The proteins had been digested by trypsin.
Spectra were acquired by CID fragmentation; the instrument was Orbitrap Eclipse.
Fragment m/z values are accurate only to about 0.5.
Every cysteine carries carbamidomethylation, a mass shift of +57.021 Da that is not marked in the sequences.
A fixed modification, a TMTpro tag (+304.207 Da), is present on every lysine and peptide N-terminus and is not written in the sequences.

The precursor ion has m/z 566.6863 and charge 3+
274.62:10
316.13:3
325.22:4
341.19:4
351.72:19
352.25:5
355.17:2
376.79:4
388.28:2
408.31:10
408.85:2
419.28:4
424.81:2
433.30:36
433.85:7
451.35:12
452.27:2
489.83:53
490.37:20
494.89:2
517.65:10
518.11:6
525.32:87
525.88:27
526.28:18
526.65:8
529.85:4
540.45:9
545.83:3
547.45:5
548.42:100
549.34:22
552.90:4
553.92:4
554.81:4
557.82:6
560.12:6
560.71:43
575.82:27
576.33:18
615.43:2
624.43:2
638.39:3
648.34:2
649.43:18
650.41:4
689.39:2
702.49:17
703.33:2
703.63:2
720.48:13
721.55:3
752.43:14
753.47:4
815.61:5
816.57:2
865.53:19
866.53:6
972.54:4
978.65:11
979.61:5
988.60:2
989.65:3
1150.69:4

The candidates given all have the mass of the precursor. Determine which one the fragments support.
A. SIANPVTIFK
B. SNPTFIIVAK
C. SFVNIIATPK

Candidate C, SFVNIIATPK.

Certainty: 0.99
Explained peaks: 274.62: y2++; 325.22: y3++; 408.31: y5-H2O++; 433.30: b5++ or y1-H2O+; 451.35: y1+; 452.27: y1+ iso1; 489.83: b6++; 525.32: b7++; 548.42: y2+; 549.34: y2+ iso1; 560.71: p-H2O+++; 575.82: b8++; 615.43: b9-H2O++; 624.43: b9++; 638.39: b3+; 649.43: y3+; 650.41: y3+ iso1; 702.49: y4-H2O+; 703.33: y4-H2O+ iso1; 720.48: y4+; 721.55: y4+ iso1; 752.43: b4+; 753.47: b4+ iso1; 865.53: b5+; 866.53: b5+ iso1; 978.65: b6+; 979.61: b6+ iso1; 1150.69: b8+